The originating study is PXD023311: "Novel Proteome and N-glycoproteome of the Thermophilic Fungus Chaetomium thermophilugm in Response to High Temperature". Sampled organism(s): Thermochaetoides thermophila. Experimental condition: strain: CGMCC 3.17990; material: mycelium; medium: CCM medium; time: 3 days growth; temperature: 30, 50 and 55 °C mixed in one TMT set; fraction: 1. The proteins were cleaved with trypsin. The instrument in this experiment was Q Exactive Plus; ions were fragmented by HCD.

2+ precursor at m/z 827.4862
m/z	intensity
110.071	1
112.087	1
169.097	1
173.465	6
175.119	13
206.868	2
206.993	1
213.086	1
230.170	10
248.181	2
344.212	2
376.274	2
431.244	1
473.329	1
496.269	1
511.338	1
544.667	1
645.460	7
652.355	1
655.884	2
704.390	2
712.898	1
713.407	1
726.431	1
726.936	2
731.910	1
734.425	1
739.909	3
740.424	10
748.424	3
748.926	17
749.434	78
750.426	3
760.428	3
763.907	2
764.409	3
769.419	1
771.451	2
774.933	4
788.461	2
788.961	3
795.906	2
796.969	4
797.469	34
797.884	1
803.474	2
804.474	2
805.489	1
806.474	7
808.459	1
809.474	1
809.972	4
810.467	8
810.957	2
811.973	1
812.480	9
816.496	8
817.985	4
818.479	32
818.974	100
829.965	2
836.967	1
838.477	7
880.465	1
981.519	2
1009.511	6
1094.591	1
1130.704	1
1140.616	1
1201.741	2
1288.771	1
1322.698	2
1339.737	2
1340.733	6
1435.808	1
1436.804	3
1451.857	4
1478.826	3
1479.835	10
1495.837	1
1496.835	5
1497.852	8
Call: unknown